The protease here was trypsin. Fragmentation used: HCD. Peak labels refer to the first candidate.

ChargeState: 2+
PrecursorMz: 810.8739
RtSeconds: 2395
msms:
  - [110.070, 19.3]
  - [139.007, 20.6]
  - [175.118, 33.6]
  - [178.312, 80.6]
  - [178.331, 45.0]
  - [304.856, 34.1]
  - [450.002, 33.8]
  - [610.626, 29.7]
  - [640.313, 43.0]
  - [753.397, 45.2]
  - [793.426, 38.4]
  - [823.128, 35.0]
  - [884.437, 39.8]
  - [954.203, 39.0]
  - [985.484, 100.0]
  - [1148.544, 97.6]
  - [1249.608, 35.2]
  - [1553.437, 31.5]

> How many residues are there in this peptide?
Peptide length = 14 residues.

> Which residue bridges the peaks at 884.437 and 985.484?
The spacing of 101.047 matches threonine (T), whose residue mass is 101.048.

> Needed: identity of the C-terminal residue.
Arginine [R].

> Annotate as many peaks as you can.
y1	175.12
y5	640.31
y6	753.40
y7	884.44
y8	985.48
y9	1148.54
H immonium	110.07

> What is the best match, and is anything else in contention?
AGENTYTMLAQHER, 0.99

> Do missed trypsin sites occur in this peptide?
There are none.

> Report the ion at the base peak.
m/z 985.484 = y8; the last 8 residues (TMLAQHER), charge 1+.